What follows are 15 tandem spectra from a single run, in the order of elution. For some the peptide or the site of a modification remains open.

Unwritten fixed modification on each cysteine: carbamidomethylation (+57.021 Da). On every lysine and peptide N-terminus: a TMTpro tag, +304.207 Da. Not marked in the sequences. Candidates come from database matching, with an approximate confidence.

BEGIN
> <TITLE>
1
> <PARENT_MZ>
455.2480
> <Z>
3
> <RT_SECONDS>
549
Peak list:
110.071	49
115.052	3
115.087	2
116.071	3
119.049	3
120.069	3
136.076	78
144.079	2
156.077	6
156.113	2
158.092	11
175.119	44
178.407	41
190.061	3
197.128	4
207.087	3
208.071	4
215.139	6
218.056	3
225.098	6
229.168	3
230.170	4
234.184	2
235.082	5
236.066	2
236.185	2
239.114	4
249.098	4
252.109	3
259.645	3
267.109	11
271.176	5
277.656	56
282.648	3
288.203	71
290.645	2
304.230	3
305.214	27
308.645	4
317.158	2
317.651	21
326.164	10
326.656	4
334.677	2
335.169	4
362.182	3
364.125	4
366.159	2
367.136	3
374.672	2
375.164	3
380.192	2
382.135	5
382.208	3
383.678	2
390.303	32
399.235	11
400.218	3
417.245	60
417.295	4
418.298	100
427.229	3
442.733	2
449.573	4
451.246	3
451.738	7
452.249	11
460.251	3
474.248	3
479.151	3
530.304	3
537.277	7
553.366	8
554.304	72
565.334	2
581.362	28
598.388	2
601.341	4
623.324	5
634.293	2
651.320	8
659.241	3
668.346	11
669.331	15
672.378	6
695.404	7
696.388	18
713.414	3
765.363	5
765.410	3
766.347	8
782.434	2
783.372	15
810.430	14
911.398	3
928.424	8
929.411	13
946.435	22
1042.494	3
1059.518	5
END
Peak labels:
y1 +R	175.119
y2 +I	288.203
y3 +E	417.245
y4 +H	554.304
y4++	277.656
y5 +N(+0.98)	669.331
y5++	335.169
y6 +N	783.372
y7 +Y	946.435
b1 +L	418.298
b2 +Y	581.362
b3 +N	695.404
b4 +N(+0.98)	810.430
b5++ +H	474.248
y1-NH3	158.092
y2-NH3	271.176
y3-H2O	399.235
y3-NH3	400.218
y4-NH3	537.277
y5-H2O	651.320
y5-H2O++	326.164
y5-NH3++	326.656
y6-H2O	765.363
y6-NH3	766.347
y6-NH3++	383.678
y7-H2O	928.424
y7-NH3	929.411
a1	390.303
a2	553.366
a4	782.434
p-NH3+++	449.573
int HE-CO	239.114
int HE-H2O	249.098
int HE	267.109
int HEI-H2O	362.182
int N(+0.98)HE-H2O	364.125
int NN(+0.98)H	367.136
int HEI	380.192
int N(+0.98)HE	382.135
Imm-H	110.071
Imm-Y	136.076
cleaved tag	305.214
Peptide call: LYNN(+0.98)HEIR (about even); LYN(+0.98)NHEIR (about even)
Protein: Heterogeneous nuclear ribonucleoprotein Q (SYNCRIP, O60506)
Location: 222-229
Organism: Homo sapiens

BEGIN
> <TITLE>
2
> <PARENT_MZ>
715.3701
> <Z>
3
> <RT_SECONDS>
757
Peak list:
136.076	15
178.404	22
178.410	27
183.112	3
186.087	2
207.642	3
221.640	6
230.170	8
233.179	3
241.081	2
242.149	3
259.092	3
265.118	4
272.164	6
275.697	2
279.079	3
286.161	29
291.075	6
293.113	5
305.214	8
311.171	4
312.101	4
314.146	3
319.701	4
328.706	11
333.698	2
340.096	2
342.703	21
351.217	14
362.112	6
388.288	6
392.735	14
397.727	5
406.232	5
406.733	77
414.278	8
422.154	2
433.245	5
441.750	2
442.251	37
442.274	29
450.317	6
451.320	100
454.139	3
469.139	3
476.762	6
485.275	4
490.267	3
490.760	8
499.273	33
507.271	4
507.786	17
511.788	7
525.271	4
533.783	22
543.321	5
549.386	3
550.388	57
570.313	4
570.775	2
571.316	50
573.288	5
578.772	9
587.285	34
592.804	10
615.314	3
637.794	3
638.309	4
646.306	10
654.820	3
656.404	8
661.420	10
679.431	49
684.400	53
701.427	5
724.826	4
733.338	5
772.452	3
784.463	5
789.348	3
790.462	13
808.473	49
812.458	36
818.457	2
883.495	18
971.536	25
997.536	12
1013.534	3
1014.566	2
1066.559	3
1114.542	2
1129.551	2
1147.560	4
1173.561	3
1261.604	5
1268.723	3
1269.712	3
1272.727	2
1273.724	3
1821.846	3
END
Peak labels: no assignments
Peptide call: no reliable match

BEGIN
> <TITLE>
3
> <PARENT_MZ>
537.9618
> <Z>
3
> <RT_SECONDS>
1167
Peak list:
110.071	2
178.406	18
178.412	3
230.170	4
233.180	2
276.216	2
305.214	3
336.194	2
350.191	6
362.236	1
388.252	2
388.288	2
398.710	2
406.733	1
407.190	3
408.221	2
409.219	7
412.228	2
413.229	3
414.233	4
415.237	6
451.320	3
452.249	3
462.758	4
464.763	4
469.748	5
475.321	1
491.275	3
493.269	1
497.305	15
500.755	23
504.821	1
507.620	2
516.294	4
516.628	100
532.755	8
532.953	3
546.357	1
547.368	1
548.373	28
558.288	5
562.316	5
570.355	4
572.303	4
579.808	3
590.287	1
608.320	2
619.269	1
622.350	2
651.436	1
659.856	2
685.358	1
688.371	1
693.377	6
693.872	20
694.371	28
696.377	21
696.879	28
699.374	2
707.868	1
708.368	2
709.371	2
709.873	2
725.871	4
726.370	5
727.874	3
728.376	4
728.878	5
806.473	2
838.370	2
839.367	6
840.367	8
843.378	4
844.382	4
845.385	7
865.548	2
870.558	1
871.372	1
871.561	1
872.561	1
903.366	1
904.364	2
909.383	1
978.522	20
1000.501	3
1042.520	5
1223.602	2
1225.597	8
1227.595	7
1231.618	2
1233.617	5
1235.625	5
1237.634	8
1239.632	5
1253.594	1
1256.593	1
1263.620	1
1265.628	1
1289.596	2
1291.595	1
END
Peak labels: no assignments
Peptide call: no reliable match

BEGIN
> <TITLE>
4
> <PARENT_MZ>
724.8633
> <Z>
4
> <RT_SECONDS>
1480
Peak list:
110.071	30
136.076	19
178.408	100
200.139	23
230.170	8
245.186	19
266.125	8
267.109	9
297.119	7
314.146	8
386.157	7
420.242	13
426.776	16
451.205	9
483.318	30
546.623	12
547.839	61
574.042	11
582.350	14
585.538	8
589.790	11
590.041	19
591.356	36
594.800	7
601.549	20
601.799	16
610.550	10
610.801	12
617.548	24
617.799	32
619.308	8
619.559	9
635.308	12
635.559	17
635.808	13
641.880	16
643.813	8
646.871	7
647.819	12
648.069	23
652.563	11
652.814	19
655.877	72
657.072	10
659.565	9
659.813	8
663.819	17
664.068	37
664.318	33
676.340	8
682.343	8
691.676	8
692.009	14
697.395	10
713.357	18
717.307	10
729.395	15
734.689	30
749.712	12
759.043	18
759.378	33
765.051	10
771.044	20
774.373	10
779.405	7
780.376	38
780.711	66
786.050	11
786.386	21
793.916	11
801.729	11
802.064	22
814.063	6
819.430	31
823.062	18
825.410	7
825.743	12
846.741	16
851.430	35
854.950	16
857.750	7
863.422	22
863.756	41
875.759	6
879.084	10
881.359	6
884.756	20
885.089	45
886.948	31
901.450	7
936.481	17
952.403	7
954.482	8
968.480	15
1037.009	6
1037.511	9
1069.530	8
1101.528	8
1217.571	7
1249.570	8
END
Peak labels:
y2 +LL	245.186
b1 +D	420.242
b2++ +K	426.776
b3++ +L	483.318
b4++ +E	547.839
b5++ +S	591.356
b6++ +E	655.877
b7++ +M(+15.99)	729.395
b8++ +E	793.916
b9++ +D	851.430
b10++ +A	886.948
b11++ +Y	968.480
b12++ +H	1037.009
b12+++	691.676
b13++ +E	1101.528
b13+++	734.689
b14+++ +H	780.376
b15+++ +Q	823.062
b16+++ +A	846.741
b17+++ +N	884.756
y10-NH3++	589.790
b5-H2O++	582.350
b6-H2O++	646.871
int QAN	314.146
int HQAN	451.205
Imm-H	110.071
Imm-Y	136.076
b12+++ 13C	692.009
b14+++ 13C	780.711
b17+++ 13C	885.089
b12++ 13C	1037.511
Peptide call: DKLESEM(+15.99)EDAYHEHQANLL (almost certain)
Modified residues: oxidation on M7
Backbone bonds with an ion: 17 of 18
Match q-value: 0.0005
Protein: Splicing factor, proline- and glutamine-rich (SFPQ, P23246)
Location: 517-535
Organism: Homo sapiens
Termini: one end was not made by the enzyme
Order taken from the database: none

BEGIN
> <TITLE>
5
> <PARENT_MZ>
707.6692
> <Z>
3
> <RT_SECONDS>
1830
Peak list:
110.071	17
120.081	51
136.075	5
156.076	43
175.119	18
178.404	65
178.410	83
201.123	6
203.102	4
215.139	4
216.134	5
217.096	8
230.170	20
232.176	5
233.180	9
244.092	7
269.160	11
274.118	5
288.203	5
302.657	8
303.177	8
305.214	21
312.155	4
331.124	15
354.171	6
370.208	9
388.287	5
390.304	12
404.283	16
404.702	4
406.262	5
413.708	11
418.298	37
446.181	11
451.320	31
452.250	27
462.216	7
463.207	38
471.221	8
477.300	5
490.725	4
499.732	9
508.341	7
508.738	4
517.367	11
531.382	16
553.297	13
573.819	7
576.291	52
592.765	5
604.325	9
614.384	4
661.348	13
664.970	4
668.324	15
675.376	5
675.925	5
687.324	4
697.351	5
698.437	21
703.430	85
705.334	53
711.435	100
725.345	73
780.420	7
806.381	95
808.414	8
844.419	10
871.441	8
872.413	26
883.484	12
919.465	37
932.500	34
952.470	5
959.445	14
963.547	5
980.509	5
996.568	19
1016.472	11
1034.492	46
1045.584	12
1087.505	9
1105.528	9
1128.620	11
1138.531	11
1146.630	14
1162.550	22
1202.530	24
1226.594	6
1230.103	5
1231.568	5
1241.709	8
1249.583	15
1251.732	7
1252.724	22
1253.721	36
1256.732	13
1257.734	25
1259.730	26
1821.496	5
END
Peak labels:
y1 +R	175.119
y2 +Q	303.177
y3 +C	463.207
y4 +I	576.291
y5 +E	705.334
y6 +T	806.381
y7 +L	919.465
y8 +D	1034.492
y9 +A	1105.528
y10 +G	1162.550
y11 +S	1249.583
b1 +M(+15.99)	452.250
b2 +T	553.297
b3 +N(+0.98)	668.324
b4 +G	725.345
b5 +F	872.413
b6 +S	959.445
b7 +G	1016.472
b8 +A	1087.505
b9 +D	1202.530
y3-NH3	446.181
y5-H2O	687.324
y11-H2O	1231.568
b3-CH4SO	604.325
b4-CH4SO	661.348
b5-CH4SO	808.414
b7-CH4SO	952.470
b9-CH4SO	1138.531
a4	697.351
a5	844.419
int GAD	244.092
int SGAD	331.124
Imm-F	120.081
cleaved tag	305.214
Peptide call: M(+15.99)TN(+0.98)GFSGADLTEICQR (almost certain)
Modified residues: oxidation on M1 and deamidation on N3
Backbone bonds with an ion: 15 of 15
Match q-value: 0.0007
Protein: Transitional endoplasmic reticulum ATPase (VCP, P55072)
Location: 678-693
Organism: Homo sapiens
Order taken from the database: none

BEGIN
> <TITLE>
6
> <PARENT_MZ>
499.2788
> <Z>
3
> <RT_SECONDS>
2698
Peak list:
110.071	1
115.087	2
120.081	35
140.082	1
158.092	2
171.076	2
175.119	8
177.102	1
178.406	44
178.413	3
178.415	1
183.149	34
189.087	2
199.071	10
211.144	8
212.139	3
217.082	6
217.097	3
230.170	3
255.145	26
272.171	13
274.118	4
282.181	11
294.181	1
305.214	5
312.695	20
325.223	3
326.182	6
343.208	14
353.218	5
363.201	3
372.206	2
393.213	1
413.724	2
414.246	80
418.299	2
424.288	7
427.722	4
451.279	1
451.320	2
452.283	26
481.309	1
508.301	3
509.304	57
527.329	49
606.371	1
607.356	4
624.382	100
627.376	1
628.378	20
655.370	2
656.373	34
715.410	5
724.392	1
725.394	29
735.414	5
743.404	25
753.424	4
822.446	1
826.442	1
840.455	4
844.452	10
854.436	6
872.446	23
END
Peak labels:
y1 +R	175.119
y2 +P	272.171
y3 +A	343.208
y4 +A	414.246
y5 +L	527.329
y6 +P	624.382
y6++	312.695
y7 +E	753.424
y8 +S	840.455
b1 +F	452.283
b2 +G	509.304
b3 +F	656.373
b4 +S	743.404
b5 +E	872.446
y1-NH3	158.092
y2-NH3	255.145
y3-NH3	326.182
y6-NH3	607.356
y7-H2O	735.414
y8-H2O	822.446
b4-H2O	725.394
b5-H2O	854.436
a1	424.288
a2	481.309
a3	628.378
a4	715.410
a5	844.452
int PL-CO	183.149
int SE-CO	189.087
int SE-H2O	199.071
int PL	211.144
int SE	217.082
int PLA	282.181
int PLAA	353.218
Imm-F	120.081
cleaved tag	305.214
Peptide call: FGFSEPLAAPR (almost certain)
Modified residues: only the fixed ones
Backbone bonds with an ion: 10 of 10
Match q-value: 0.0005
Protein: Ubiquitin-like modifier-activating enzyme 1 (UBA1, P22314)
Location: 934-944
Organism: Homo sapiens
Termini: one end was not made by the enzyme
Order taken from the database: none

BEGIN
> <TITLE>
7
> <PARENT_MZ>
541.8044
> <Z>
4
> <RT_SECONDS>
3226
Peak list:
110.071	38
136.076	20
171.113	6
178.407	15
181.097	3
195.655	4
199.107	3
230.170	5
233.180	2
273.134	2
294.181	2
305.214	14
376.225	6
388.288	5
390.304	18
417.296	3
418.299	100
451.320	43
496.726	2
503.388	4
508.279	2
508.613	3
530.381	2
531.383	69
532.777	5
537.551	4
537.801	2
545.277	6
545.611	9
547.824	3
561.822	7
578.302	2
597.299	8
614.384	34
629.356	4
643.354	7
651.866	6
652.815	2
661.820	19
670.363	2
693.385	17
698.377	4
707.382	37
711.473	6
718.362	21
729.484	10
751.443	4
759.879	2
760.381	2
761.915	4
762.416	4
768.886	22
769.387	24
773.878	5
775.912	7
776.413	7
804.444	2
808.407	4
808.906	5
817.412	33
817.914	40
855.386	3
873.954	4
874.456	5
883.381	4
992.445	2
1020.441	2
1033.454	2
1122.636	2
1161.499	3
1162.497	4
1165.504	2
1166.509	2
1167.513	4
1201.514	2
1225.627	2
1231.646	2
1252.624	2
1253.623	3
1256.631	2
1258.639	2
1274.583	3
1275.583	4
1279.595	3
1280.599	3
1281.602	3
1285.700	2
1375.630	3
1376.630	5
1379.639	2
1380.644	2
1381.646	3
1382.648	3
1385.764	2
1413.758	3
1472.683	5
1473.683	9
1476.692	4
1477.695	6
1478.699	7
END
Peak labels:
y1 +K	451.320
y2 +Y	614.384
y3 +H	751.443
y3++	376.225
y6++ +E(+21.98)YQ	597.299
y7++ +E	661.820
y8++ +L	718.362
y9++ +T	768.886
y10++ +P	817.412
y10+++	545.277
y11++ +I	873.954
b1 +I	418.299
b2 +I	531.383
b4 +PT	729.484
b7 +LEE(+21.98)	1122.636
b8 +Y	1285.700
b9 +Q	1413.758
b10++ +H	775.912
y7-H2O++	652.815
y9-H2O++	759.879
y10-H2O++	808.407
y10-NH3++	808.906
b4-H2O	711.473
a1	390.304
a2	503.388
a9	1385.764
p-NH3++++	537.551
int PT-CO	171.113
int PT-H2O	181.097
int PT	199.107
Imm-H	110.071
Imm-Y	136.076
cleaved tag	305.214
p-NH3++++ 13C	537.801
y10+++ 13C	545.611
y9-H2O++ 13C	760.381
y9++ 13C	769.387
b10++ 13C	776.413
y10++ 13C	817.914
y11++ 13C	874.456
Peptide call: IIPTLEEYQHYK + a sodium ion in place of a proton (+21.982 Da) (site open) (highly likely)
Protein: Isoform 3 of Heterogeneous nuclear ribonucleoprotein K (HNRNPK, P61978-3)
Location: 104-115
Organism: Homo sapiens

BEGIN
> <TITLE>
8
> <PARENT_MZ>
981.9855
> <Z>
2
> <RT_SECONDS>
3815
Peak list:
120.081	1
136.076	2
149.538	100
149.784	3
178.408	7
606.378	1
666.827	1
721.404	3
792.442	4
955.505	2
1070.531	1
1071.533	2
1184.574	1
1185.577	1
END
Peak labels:
b3 +TSI	606.378
b4 +D	721.404
b5 +A	792.442
b6 +Y	955.505
b7 +D	1070.531
b8 +N	1184.574
Imm-F	120.081
Imm-Y	136.076
b7 13C	1071.533
b8 13C	1185.577
Peptide call: TSIDAYDNFDNISLA (highly likely)
Modified residues: only the fixed ones
Backbone bonds with an ion: 6 of 14
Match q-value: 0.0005
Protein: Clathrin heavy chain 1 (CLTC, Q00610)
Location: 1482-1496
Organism: Homo sapiens
Termini: one end was not made by the enzyme
Order taken from the database: T1-I3, F9-A15

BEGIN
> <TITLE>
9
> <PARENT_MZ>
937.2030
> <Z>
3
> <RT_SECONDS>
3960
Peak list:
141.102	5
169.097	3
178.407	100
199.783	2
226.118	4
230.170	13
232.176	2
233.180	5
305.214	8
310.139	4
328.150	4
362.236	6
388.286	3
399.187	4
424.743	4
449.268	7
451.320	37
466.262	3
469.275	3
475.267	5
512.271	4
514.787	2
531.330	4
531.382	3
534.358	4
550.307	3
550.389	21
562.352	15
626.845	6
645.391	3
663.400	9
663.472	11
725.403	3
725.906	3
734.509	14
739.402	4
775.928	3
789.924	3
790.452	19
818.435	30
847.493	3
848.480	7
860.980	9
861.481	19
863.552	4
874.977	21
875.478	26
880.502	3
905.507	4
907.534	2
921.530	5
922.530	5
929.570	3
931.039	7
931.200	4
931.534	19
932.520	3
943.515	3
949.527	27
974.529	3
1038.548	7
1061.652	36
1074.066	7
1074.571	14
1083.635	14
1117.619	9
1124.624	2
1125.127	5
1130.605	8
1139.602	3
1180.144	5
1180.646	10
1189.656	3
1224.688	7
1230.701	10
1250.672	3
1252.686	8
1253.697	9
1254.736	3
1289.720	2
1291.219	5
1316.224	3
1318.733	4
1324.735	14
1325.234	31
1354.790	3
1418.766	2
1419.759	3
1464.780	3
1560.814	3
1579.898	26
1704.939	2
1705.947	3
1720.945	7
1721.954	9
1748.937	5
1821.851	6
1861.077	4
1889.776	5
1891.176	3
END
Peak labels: no assignments
Peptide call: unidentified

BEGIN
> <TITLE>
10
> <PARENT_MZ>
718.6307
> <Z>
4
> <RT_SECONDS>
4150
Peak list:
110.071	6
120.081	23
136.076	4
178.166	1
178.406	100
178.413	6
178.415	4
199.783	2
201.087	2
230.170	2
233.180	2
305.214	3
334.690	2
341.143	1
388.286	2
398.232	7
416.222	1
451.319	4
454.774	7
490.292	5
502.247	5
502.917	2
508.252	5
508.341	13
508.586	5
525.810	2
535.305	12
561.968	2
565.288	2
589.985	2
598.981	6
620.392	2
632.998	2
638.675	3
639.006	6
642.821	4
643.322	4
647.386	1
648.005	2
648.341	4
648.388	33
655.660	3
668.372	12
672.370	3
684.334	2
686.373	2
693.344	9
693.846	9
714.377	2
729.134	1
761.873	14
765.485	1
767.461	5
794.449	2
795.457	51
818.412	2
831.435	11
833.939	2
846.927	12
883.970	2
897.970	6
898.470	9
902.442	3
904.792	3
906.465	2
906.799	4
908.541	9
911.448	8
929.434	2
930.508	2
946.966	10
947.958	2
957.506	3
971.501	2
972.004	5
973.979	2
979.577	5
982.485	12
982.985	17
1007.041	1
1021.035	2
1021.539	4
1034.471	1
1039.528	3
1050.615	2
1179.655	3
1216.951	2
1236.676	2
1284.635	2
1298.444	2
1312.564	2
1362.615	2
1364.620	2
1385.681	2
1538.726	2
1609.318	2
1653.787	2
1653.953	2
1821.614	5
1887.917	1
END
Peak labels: no assignments
Peptide call: no peptide assigned

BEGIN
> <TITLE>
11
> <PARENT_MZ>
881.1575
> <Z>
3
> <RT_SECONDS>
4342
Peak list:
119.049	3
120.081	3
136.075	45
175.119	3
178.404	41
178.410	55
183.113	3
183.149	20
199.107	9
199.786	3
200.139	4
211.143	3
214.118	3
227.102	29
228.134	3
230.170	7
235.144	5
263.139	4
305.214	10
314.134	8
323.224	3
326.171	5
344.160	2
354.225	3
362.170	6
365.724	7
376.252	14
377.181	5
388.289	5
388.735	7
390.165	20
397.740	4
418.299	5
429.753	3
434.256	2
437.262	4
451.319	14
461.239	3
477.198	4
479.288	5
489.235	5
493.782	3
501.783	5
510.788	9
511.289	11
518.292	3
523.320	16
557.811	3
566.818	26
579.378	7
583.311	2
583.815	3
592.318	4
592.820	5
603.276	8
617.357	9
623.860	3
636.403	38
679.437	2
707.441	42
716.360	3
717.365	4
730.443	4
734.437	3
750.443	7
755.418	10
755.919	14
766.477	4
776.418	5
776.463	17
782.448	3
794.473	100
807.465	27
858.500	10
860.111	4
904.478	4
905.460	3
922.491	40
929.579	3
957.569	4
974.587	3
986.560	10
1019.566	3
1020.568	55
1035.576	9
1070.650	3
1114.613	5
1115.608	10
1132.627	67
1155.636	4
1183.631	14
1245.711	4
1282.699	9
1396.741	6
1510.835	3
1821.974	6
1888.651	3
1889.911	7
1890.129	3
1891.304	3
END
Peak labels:
y2 +KQ	579.378
y4 +NG	750.443
y5 +G	807.465
y6 +N(+0.98)	922.491
y7 +I	1035.576
y7++	518.292
y8 +P	1132.627
y8++	566.818
y9 +L	1245.711
b1 +A	376.252
b2 +F	523.320
b3 +L	636.403
b4 +A	707.441
b5 +S	794.473
b7 +PE	1020.568
b8 +Y	1183.631
b9 +V	1282.699
b10 +N	1396.741
y6-NH3	905.460
y8-NH3	1115.608
b5-H2O	776.463
a5	766.477
a8	1155.636
int LP-CO	183.149
int PE-CO	199.107
int NL-CO	200.139
int LP	211.143
int VN	214.118
int PE	227.102
int NL	228.134
int YV-CO	235.144
int YV	263.139
int SPE	314.134
int PIN(+0.98)	326.171
int YVN	377.181
int PEY	390.165
int SPEY	477.198
int PEYV	489.235
int PEYVN	603.276
int PEYVNL	716.360
Imm-F	120.081
Imm-Y	136.075
cleaved tag	305.214
Peptide call: AFLASPEYVNLPIN(+0.98)GNGKQ (almost certain)
Modified residues: deamidation on N14
Backbone bonds with an ion: 15 of 18
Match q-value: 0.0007
Protein: Glutathione S-transferase P (GSTP1, P09211)
Location: 192-210
Organism: Homo sapiens
Order taken from the database: P6-E7, N16-G17, K18-Q19

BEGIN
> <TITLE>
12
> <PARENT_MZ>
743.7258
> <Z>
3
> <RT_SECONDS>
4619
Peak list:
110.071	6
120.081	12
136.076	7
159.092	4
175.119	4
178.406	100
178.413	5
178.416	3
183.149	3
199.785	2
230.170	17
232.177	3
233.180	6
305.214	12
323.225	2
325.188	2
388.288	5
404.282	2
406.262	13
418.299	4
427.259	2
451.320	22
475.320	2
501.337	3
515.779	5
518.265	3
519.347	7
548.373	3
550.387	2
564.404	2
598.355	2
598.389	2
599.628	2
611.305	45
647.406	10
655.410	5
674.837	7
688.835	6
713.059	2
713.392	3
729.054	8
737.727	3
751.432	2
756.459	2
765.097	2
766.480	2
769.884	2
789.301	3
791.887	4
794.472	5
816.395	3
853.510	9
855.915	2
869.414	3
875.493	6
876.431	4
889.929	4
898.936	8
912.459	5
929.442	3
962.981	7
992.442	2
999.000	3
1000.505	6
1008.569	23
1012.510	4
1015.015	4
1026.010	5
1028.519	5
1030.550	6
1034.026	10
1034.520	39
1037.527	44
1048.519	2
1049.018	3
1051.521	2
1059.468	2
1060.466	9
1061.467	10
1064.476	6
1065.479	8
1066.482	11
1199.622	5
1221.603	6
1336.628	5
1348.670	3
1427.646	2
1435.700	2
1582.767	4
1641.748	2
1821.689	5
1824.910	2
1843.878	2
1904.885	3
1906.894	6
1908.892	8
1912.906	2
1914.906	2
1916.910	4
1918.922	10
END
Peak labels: no assignments
Peptide call: no reliable match

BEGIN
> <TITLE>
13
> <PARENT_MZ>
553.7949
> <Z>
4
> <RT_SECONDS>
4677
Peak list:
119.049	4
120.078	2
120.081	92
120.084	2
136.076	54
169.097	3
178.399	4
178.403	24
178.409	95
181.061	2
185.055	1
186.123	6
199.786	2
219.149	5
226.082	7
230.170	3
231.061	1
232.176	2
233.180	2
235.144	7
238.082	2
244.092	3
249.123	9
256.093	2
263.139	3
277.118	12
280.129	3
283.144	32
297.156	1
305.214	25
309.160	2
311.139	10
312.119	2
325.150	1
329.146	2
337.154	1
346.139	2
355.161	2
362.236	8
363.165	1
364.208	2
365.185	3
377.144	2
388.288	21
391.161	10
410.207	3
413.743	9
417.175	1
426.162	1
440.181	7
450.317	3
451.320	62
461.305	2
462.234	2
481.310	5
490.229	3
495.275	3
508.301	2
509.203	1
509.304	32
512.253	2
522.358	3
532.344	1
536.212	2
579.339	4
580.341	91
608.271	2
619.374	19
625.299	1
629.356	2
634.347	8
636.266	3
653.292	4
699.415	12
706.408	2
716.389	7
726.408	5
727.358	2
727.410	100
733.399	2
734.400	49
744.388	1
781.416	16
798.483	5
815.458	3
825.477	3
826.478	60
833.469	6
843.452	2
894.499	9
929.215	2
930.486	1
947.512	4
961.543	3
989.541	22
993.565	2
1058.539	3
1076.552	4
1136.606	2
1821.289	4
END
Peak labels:
y1 +K	451.320
y2 +A	522.358
y3 +D(-18.01)	619.374
y4 +D	734.400
y5 +V	833.469
y6 +N	947.512
y7 +E	1076.552
b1 +G	362.236
b2 +F	509.304
b3 +A	580.341
b4 +F	727.410
b5 +V	826.478
b6 +Y	989.541
b7 +F	1136.606
y4-H2O	716.389
y5-H2O	815.458
y6-NH3	930.486
y7-H2O	1058.539
a2	481.310
a4	699.415
a5	798.483
a6	961.543
int EN-H2O	226.082
int VY-CO	235.144
int EN	244.092
int FE-CO	249.123
int VY	263.139
int FE	277.118
int YF-CO	283.144
int YF	311.139
int VDD(-18.01)	312.119
int NVD	329.146
int FEN	391.161
int FVY	410.207
int NVDD(-18.01)	426.162
int YFE	440.181
int FENV	490.229
Imm-F	120.081
Imm-Y	136.076
cleaved tag	305.214
Peptide call: GFAFVYFENVDD(-18.01)AK (highly likely)
Modified residues: dehydration on D12
Backbone bonds with an ion: 13 of 13
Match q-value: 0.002
Protein: Transformer-2 protein homolog beta (TRA2B, P62995)
Location: 160-173
Organism: Homo sapiens
Order taken from the database: none

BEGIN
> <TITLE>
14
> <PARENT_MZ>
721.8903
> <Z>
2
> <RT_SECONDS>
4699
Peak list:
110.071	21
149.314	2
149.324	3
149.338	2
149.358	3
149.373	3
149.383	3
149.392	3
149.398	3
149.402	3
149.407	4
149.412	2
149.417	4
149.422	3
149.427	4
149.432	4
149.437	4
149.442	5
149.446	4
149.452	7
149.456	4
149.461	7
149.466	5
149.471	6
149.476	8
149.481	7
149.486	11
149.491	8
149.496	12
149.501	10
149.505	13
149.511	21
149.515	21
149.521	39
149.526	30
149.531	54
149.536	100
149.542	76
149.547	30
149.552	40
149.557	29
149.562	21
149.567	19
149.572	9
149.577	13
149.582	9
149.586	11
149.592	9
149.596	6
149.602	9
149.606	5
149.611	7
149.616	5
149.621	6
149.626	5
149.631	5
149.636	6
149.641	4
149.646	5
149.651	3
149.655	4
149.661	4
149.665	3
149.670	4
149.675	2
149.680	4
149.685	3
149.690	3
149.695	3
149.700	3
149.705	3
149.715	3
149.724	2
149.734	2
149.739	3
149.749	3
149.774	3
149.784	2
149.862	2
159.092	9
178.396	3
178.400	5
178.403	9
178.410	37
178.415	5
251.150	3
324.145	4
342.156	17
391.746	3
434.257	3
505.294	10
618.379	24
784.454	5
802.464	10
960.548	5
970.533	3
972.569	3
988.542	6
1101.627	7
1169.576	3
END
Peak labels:
y2 +HW	342.156
b1 +E	434.257
b2 +A	505.294
b3 +L	618.379
b5 +PS	802.464
b6 +W	988.542
b7 +L	1101.627
y2-H2O	324.145
b5-H2O	784.454
b6-H2O	970.533
a6	960.548
Imm-H	110.071
Imm-W	159.092
Peptide call: EALPSWLHW (more likely than not)

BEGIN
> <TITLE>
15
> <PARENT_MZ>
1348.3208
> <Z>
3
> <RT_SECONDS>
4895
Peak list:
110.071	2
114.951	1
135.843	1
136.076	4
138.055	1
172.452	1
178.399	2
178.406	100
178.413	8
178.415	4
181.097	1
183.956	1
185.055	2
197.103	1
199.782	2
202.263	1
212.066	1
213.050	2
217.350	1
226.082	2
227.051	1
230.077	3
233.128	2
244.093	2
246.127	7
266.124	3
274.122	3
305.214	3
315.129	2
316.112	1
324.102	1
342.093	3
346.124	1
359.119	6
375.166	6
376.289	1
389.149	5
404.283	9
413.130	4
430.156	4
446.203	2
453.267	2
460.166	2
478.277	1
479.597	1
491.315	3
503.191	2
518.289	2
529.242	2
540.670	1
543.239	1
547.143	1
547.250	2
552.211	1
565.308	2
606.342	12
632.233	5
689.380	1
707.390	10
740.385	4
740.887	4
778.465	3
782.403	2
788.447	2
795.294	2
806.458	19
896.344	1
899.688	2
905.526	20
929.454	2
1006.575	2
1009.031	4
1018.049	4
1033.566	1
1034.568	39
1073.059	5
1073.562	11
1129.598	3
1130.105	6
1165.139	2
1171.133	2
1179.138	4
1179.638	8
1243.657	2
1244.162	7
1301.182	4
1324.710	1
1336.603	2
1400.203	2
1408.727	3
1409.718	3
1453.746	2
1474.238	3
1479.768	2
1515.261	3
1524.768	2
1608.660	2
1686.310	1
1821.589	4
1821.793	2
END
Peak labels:
b1 +V	404.283
b2 +S	491.315
b3 +D	606.342
b4 +T	707.390
b5 +V	806.458
b6 +V	905.526
b7 +E	1034.568
b10 +PYN	1408.727
b11 +A	1479.768
b16++	1009.031
b17++ +Q	1073.059
b18++ +L	1129.598
b19++ +V	1179.138
b20++ +E	1243.657
y5-H2O	543.239
b4-H2O	689.380
b5-H2O	788.447
b23-NH3++	1400.203
b25-NH3++	1515.261
a1	376.289
a5	778.465
a7	1006.575
int NEA	315.129
int TDE	346.124
int DNE	359.119
int PYN	375.166
int CID	389.149
int DNEA	430.156
int PYNA	446.203
int ENTD	460.166
int VHQL	478.277
int CIDN	503.191
int PYNAT	547.250
int YCID	552.211
Imm-H	110.071
Imm-Y	136.076
cleaved tag	305.214
b17++ 13C	1073.562
b18++ 13C	1130.105
b19++ 13C	1179.638
Peptide call: VSDTVVEPYNATLSVHQLVENTDETYCIDNEAL (highly likely)
Modified residues: only the fixed ones
Backbone bonds with an ion: 14 of 32
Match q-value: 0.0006
Termini: one end was not made by the enzyme
Order taken from the database: P8-N10, T12-H16, N21-L33

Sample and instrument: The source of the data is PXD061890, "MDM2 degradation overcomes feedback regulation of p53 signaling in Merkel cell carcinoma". The sample under study is from Homo sapiens. The protein sample was treated with trypsin for digestion. Note that the data were acquired on Orbitrap Fusion Lumos with HCD fragmentation.